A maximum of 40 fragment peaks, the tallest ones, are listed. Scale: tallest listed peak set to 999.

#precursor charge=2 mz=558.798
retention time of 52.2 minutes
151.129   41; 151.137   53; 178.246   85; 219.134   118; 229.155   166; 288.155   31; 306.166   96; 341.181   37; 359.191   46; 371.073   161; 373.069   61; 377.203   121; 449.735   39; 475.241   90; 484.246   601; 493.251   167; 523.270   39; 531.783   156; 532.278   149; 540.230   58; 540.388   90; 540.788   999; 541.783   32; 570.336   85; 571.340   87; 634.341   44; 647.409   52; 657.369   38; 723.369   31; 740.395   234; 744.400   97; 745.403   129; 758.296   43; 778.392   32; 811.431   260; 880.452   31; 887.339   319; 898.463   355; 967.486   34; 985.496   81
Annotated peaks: [(219.134, "y2 +SL"), (306.166, "y3 +S"), (377.203, "y4 +A"), (634.341, "y7 +SGI"), (778.392, "y9 +GS"), (740.395, "b8"), (811.431, "b9 +A"), (898.463, "b10 +S"), (985.496, "b11 +S"), (288.155, "y3-H2O"), (359.191, "y4-H2O"), (723.369, "b8-NH3"), (880.452, "b10-H2O"), (967.486, "b11-H2O")]
Candidate sequences:
1. QPIGSSGIASSL | near certain
Modifications: none | Chemical formula: C47H81N13O18 | Theoretical neutral mass: 1115.5823 Da | Intensity explained: 28% | Bonds covered: 6 of 11 | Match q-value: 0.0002

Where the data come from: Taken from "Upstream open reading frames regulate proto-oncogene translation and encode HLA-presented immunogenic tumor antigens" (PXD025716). This one is from Homo sapiens. Sample conditions: material: CD34-enriched hematopoietic progenitor cells from mobilized blood; clinical group: benign (no hematological malignancy); extract: HLA class I peptides (W6/32 immunoaffinity); method: nano-LC-MS/MS, Orbitrap Fusion Lumos, CID, positive. The peptides were not produced by a protease digestion step. The method of fragmentation was CID.